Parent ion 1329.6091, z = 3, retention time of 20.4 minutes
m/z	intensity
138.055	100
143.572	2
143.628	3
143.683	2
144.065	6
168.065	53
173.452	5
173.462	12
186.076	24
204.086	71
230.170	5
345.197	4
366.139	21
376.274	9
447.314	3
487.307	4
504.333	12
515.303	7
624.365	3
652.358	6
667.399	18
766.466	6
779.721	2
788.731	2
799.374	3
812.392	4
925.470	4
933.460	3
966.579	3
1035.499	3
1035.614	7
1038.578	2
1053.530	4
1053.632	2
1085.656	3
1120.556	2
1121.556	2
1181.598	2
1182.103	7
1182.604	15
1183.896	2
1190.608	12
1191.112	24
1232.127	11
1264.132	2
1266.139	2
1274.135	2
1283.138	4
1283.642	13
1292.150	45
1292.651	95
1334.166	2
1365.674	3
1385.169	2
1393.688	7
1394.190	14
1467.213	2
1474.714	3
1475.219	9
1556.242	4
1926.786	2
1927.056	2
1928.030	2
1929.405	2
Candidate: [TMT6plex]-DGIHC[Carbamidomethyl]LQC[Carbamidomethyl]NSSLVYGAK[TMT6plex] plus an N-glycan near 1607 Da; its composition is open
P(correct): 0.90
Close rivals: none
Measured neutral mass: 3985.805 Da
Labelled peaks:
138.055,ox HexNAc fragment
1292.651,Y1++ isotope
204.086,ox HexNAc
168.065,ox HexNAc-2H2O
1292.150,Y1++
1191.112,Y0++ isotope
186.076,ox HexNAc-H2O
366.139,ox HexHexNAc
667.399,y4
1394.190,Y2++ isotope
1190.608,Y0++
504.333,y3
376.274,y1
1475.219,Y3++ isotope
1035.614,y8-H2O
1393.688,Y2++
515.303,b3
652.358,b4
144.065,ox HexNAc fragment
766.466,y5
230.170,cleaved tag
812.392,b5
345.197,b1
487.307,a3
925.470,b6
1053.530,b7
447.314,y2
1474.714,Y3++
799.374,b12-NH3++
624.365,a4
966.579,y7
933.460,y14++

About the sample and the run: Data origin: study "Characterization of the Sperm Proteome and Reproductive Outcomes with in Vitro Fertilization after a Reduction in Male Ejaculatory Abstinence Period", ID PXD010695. Species: Homo sapiens. Recorded for this sample: material: sperm from semen; clinical group: normal. Digestion enzyme: trypsin. For these measurements the instrument was Orbitrap Fusion and fragmentation was done by HCD.